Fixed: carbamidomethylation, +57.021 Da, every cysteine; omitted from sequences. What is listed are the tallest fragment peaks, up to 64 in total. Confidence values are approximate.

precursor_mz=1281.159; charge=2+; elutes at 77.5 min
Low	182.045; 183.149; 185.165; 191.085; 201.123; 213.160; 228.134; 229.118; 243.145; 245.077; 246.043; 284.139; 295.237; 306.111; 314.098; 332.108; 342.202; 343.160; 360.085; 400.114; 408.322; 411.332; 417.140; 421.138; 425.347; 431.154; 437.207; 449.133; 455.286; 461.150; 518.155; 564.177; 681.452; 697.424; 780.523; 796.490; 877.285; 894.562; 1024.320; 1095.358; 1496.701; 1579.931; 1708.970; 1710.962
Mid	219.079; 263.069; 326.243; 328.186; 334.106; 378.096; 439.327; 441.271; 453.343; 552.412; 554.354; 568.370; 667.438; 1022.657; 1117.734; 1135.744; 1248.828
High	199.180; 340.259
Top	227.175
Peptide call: LLILVDLNKLLSEDEWDDM(+15.99)ASL (almost certain, 99%)
Mods: oxidation on M19 | Molecular formula: C114H185N25O39S | Calculated mass: 2560.2982 Da | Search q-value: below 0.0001 | Species: Aliivibrio salmonicida
Interpreted peaks: 437.207 = y(4); 227.175 = b(2); 340.259 = b(3); 453.343 = b(4); 552.412 = b(5); 667.438 = b(6); 780.523 = b(7); 894.562 = b(8); 1022.657 = b(9); 1135.744 = b(10); 1248.828 = b(11); 1579.931 = b(14); 1708.970 = b(15); 201.123 = y(2)-H2O; 1117.734 = b(10)-H2O; 199.180 = a(2); 425.347 = a(4); 185.165 = int. LV-CO; 191.085 = int. M(+15.99)A-CO; 213.160 = int. LV; 219.079 = int. M(+15.99)A; 228.134 = int. LN; 229.118 = int. DL; 243.145 = int. NK; 245.077 = int. ED; 263.069 = int. DM(+15.99); 306.111 = int. M(+15.99)AS; 314.098 = int. SED-H2O; 326.243 = int. ILV; 328.186 = int. LVD; 332.108 = int. SED; 334.106 = int. DM(+15.99)A; 343.160 = int. DLN; 378.096 = int. DDM(+15.99); 417.140 = int. WDD; 421.138 = int. DM(+15.99)AS; 431.154 = int. DEW; 439.327 = int. LILV; 441.271 = int. ILVD; 449.133 = int. DDM(+15.99)A; 461.150 = int. SEDE; 564.177 = int. WDDM(+15.99)

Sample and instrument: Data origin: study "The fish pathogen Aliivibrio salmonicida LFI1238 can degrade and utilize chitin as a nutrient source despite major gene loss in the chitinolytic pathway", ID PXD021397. Sample source (organism): Aliivibrio salmonicida LFI1238. Conditions of this sample: strain: LFI1238; medium: minimal medium with 1% beta-chitin as sole carbon source; time: mid-exponential phase. Proteolytic enzyme: trypsin. Fragment spectra were generated by HCD and measured on Q Exactive.